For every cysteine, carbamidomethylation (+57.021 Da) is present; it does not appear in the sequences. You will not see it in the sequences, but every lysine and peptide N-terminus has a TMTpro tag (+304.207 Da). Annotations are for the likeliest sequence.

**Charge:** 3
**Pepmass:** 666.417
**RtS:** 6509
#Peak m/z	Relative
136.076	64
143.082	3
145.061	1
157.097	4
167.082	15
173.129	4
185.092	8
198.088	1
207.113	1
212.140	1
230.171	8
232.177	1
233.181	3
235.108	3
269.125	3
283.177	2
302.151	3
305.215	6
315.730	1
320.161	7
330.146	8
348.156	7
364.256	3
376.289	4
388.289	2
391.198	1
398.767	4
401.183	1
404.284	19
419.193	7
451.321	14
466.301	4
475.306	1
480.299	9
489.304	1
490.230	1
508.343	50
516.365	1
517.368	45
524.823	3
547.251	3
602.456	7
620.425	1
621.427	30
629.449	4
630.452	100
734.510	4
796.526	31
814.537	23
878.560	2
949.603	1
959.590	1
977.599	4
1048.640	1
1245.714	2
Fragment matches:
  451.321 y1 +K
  508.343 y2 +G
  621.427 y3 +I
  734.510 y4 +I
  878.560 y6 +GS
  949.603 y7 +A
  475.306 y7(2+)
  404.284 b1 +V
  517.368 b2 +L
  630.452 b3 +I
  814.537 b5 +PS
  977.599 b6 +Y
  1048.640 b7 +A
  466.301 y7-H2O(2+)
  796.526 b5-H2O
  959.590 b6-H2O
  1245.714 b10-H2O
  376.289 a1
  602.456 a3
  143.082 int. AA
  145.061 int. GS
  157.097 int. PS-CO
  167.082 int. PS-H2O
  185.092 int. PS
  207.113 int. YA-CO
  235.108 int. YA
  330.146 int. PSY-H2O
  348.156 int. PSY
  419.193 int. PSYA
  490.230 int. PSYAA
  547.251 int. PSYAAG
  136.076 imm Y
  305.215 tag ion
ID: VLIPSYAAGSIIGK (prob. 99%)
Molecular formula: C81[13C]14H159N17[15N]4O24
Monoisotopic mass: 1996.2218 Da
Intensity explained: 87%
Bond coverage: 11 of 13
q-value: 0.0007
Observed mass: 1996.229 Da

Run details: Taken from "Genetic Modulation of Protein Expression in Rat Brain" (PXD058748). Sample origin: Rattus norvegicus. The sample: material: whole brain. The proteins were cleaved with trypsin. Mass spectrometer: Orbitrap Fusion. Fragmentation method: HCD.